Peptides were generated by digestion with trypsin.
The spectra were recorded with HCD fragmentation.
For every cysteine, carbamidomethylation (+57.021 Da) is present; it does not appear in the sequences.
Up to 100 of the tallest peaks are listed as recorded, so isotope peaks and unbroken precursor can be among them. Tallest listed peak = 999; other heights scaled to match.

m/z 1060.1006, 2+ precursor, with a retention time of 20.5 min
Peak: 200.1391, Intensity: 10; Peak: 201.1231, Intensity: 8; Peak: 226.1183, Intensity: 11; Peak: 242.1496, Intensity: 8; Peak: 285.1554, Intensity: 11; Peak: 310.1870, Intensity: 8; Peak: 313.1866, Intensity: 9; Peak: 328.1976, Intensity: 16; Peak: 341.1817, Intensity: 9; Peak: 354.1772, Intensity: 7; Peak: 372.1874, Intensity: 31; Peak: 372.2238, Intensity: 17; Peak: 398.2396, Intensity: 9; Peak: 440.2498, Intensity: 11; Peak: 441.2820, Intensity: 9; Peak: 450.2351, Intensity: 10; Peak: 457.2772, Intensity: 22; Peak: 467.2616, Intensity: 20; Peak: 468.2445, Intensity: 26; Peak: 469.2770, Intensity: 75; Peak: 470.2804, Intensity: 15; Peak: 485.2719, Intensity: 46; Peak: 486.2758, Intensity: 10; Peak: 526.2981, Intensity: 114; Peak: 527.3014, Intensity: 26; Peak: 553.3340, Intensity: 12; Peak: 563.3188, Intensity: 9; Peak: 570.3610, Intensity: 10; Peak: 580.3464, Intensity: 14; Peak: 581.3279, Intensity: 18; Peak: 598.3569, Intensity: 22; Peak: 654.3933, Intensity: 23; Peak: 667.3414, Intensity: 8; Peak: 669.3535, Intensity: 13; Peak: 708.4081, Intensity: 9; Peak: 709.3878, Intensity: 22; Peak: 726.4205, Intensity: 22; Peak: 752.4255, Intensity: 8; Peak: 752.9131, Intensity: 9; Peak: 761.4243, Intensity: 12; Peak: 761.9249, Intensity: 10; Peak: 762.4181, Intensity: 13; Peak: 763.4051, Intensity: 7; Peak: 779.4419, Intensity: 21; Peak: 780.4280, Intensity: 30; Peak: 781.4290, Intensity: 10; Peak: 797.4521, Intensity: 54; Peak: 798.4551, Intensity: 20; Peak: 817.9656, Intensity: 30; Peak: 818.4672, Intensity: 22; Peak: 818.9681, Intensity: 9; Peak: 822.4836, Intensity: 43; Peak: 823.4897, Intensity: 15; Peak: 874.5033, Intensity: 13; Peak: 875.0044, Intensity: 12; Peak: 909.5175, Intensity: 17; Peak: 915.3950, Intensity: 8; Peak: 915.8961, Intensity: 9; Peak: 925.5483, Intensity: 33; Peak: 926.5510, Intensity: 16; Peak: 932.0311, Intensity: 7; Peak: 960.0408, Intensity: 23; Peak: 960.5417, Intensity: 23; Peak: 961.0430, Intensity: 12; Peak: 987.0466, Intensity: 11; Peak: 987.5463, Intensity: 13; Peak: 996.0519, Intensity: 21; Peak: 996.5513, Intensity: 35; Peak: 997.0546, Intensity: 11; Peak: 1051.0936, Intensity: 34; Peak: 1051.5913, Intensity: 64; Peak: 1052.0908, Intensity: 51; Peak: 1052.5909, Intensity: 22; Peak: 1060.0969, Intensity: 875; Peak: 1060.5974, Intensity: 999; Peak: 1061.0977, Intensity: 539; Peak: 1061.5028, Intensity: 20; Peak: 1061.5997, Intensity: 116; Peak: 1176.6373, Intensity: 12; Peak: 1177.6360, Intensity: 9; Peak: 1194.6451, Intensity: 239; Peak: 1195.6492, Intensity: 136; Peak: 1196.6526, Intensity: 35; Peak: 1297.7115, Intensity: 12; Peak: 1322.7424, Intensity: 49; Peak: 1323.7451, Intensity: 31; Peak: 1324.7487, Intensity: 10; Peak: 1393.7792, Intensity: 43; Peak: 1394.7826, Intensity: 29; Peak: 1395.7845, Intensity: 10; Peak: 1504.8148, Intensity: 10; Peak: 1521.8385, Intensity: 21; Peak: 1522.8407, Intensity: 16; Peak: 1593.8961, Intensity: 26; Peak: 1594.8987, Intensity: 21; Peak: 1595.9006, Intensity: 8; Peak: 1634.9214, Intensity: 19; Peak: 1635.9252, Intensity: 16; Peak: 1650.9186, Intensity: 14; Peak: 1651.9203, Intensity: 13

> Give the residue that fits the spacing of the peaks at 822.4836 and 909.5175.
The distance between the peaks is 87.0339, which fits the residue mass of serine (S), 87.0320.

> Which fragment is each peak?
372.2238,y3
469.2770,y4
526.2981,y5
654.3933,y6
822.4836,y8
909.5175,y9
996.5513,y10
1194.6451,y12
1322.7424,y13
1393.7792,y14
1521.8385,y15
761.4243,y15(2+)
1634.9214,y16
817.9656,y16(2+)
960.0408,y19(2+)
201.1231,b2
372.1874,b4
485.2719,b5
598.3569,b6
726.4205,b7
797.4521,b8
925.5483,b9
1297.7115,b13
1593.8961,b16
1650.9186,b17
987.0466,b20(2+)
1176.6373,y12-H2O
1504.8148,y15-NH3
752.9131,y15-NH3(2+)
354.1772,b4-H2O
467.2616,b5-H2O
468.2445,b5-NH3
580.3464,b6-H2O
581.3279,b6-NH3
708.4081,b7-H2O
709.3878,b7-NH3
779.4419,b8-H2O
780.4280,b8-NH3
457.2772,a5
570.3610,a6
1051.0936,p-H2O(2+)
1051.5913,p-NH3(2+)
1060.0969,p(2+)
200.1391,AK internal
226.1183,PQ internal
242.1496,LQ internal
285.1554,LGN internal
313.1866,LQA internal
328.1976,QAK internal
398.2396,LGNI internal
441.2820,LQAK internal
470.2804,y4 isotope
486.2758,b5 isotope
527.3014,y5 isotope
761.9249,y15(2+) isotope
781.4290,b8-NH3 isotope
798.4551,b8 isotope
818.4672,y16(2+) isotope
818.9681,y16(2+) 2nd isotope
823.4897,y8 isotope
926.5510,b9 isotope
960.5417,y19(2+) isotope
961.0430,y19(2+) 2nd isotope
987.5463,b20(2+) isotope
1052.0908,p-NH3(2+) isotope
1052.5909,p-NH3(2+) 2nd isotope
1060.5974,p(2+) isotope
1061.0977,p(2+) 2nd isotope
1061.5997,p(2+) 3rd isotope
1177.6360,y12-H2O isotope
1195.6492,y12 isotope
1196.6526,y12 2nd isotope
1323.7451,y13 isotope
1324.7487,y13 2nd isotope
1394.7826,y14 isotope
1395.7845,y14 2nd isotope
1522.8407,y15 isotope
1594.8987,b16 isotope
1595.9006,b16 2nd isotope
1635.9252,y16 isotope
1651.9203,b17 isotope

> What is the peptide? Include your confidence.
SLGNILQAKPTSSPAKGPPQK - high, 99%

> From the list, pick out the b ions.
b2, b4, b5, b6, b7, b8, b9, b13, b16, b17 and b20.